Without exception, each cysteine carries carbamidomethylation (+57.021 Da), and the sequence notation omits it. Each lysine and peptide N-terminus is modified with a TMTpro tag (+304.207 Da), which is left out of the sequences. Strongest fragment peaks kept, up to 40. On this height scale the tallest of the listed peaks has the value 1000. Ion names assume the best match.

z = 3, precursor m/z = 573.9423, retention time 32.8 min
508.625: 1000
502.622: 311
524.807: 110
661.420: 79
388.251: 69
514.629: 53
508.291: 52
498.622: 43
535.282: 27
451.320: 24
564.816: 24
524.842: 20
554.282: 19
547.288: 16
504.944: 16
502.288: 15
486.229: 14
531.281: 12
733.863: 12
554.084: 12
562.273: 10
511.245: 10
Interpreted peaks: 451.320 is y1 +K, 511.245 is y5 2+
Proposed sequence: VQS[+79.9663]RCSS[+79.9663]K (confidence 50%); or VQS[+79.9663]RCS[+79.9663]SK (confidence 25%); or VQSRCS[+79.9663]S[+79.9663]K (confidence 20%)
Too few site-determining ions to place the modification firmly.
Protein match: Gephyrin (Gphn, Q8BUV3)
Taxon: Mus musculus
Neutral mass: 1718.805 Da

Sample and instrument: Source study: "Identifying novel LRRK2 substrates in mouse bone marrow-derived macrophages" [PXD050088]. The sample derives from Mus musculus. Experimental condition: material: bone marrow-derived macrophages. The proteins underwent trypsin digestion. Instrument: Orbitrap Eclipse, CID.